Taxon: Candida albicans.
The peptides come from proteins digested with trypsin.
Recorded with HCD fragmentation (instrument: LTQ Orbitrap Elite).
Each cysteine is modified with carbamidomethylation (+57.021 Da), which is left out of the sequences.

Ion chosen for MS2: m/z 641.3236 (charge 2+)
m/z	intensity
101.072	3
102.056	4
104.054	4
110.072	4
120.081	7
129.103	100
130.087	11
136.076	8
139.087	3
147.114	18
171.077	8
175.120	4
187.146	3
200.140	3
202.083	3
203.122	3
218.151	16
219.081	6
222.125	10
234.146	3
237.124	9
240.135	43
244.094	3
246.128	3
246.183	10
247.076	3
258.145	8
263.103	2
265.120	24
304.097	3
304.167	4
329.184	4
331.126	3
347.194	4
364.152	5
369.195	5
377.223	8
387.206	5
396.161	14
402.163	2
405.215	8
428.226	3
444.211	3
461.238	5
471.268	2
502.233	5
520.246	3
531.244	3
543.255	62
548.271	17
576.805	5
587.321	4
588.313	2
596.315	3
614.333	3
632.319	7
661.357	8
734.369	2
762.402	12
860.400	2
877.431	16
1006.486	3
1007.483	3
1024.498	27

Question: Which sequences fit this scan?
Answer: EKFDTISNEAK - very high

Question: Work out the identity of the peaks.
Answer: 129.103 = y1-H2O, 240.135 = b2-H2O, 1024.498 = y9, 147.114 = y1, 548.271 = y5, 877.431 = y8, 218.151 = y2, 762.402 = y7, 130.087 = y1-NH3, 405.215 = b3, 377.223 = a3, 661.357 = y6, 258.145 = b2, 632.319 = precursor-H2O++, 120.081 = F immonium, 387.206 = b3-H2O, 576.805 = y10++, 364.152 = internal FDT, 461.238 = y4, 502.233 = b4-H2O, 329.184 = y3-H2O, 102.056 = a1, 347.194 = y3, 244.094 = internal NE, 202.083 = internal SN, 1007.483 = y9-NH3, 1006.486 = y9-H2O, 520.246 = b4, 200.140 = y2-H2O, 331.126 = internal SNE, 531.244 = y5-NH3, 444.211 = y4-NH3, 263.103 = internal FD, 860.400 = y8-NH3, 734.369 = b6, 402.163 = internal SNEA

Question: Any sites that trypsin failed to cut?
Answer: 1 missed, following K2.

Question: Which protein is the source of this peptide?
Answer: Processing of GAS1 and ALP protein 2 (CAALFM_CR02700WA, Q5A214), residues 69 to 79.

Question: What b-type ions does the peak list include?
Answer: b2, b3, b4 and b6.

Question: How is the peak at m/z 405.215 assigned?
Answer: For m/z 405.215, the assignment is b3: the first 3 residues (EKF), charge 1+.